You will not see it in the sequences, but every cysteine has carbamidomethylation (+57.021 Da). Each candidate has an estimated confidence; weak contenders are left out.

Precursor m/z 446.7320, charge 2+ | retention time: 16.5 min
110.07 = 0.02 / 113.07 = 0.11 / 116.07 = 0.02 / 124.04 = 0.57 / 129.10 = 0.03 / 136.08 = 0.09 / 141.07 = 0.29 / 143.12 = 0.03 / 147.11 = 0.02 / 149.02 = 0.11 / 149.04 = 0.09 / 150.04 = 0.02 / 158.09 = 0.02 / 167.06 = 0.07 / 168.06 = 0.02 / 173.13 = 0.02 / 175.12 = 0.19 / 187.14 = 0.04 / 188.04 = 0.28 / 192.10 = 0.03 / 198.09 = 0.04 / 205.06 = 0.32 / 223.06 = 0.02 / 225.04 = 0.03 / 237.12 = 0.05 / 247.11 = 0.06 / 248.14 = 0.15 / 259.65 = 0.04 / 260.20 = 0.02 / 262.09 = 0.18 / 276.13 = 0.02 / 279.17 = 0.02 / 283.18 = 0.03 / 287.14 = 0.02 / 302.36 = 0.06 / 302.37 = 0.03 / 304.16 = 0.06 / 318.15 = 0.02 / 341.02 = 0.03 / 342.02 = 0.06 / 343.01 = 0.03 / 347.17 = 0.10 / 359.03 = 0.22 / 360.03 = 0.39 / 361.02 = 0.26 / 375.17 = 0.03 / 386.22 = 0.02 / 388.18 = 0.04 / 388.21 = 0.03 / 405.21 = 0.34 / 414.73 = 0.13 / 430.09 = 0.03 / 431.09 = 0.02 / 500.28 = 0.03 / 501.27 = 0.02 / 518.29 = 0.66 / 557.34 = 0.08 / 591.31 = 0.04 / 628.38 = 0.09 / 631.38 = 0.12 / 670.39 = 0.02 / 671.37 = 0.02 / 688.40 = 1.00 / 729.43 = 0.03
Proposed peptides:
#1 GM(+15.99)GILTER (99%)
Mods: oxidation on M2
Molecular formula: C36H65N11O13S
Monoisotopic mass: 891.4484 Da
Mass error: +1.2 ppm
Observed mass: 891.449 Da
Termini: one end was not made by the enzyme
Order not fixed by the main ion series: G1-M2
Annotated peaks:
ion	m/z
b2-CH4SO	141.07
y1-NH3	158.09
y1	175.12
b3-CH4SO	198.09
b2	205.06
y4(2+)	259.65
b3	262.09
y2-NH3	287.14
y2	304.16
int. M(+15.99)GI	318.15
a4	347.17
b4	375.17
y3-NH3	388.18
y3	405.21
precursor-CH4SO(2+)	414.73
y4-H2O	500.28
y4-NH3	501.27
y4	518.29
y5	631.38
y6-H2O	670.39
y6-NH3	671.37
y6	688.40

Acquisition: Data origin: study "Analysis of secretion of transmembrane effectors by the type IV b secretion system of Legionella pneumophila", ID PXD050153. Source species: Legionella pneumophila. Sucrose gradient membrane fractionation into 12 fractions, optional 8 M urea extraction, SDS-PAGE, in-gel trypsin/chymotrypsin digestion; Easy-nLC 1200 reversed phase 57 or 87 min gradient, Q Exactive HF data-dependent HCD. The proteins underwent trypsin digestion. Fragmentation type: HCD.